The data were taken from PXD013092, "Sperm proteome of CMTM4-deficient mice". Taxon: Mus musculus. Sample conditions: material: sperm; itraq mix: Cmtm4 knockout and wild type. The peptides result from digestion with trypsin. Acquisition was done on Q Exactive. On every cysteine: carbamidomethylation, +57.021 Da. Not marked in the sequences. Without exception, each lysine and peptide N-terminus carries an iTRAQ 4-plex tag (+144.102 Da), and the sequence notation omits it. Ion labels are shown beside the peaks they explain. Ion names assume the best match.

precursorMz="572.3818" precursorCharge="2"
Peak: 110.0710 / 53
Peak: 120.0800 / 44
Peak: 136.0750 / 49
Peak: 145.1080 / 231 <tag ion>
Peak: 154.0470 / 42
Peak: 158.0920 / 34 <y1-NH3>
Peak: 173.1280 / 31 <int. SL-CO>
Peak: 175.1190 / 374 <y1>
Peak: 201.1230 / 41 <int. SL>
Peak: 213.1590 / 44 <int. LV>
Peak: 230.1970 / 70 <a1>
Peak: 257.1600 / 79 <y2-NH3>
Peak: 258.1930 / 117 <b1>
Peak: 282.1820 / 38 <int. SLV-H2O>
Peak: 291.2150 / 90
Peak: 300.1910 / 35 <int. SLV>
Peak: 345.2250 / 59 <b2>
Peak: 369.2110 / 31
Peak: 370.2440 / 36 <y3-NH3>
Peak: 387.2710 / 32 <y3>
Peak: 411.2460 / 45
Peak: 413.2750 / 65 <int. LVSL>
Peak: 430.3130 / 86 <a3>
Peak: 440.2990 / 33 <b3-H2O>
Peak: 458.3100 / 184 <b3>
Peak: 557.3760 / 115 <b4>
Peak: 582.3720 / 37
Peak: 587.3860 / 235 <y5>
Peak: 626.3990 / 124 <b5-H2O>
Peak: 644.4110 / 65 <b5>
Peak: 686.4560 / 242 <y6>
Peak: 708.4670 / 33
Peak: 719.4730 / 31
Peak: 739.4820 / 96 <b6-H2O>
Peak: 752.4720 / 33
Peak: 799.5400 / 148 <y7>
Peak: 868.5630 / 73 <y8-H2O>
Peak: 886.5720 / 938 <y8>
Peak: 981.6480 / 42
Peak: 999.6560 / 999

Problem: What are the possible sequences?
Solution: LSLVSLLVR (confident)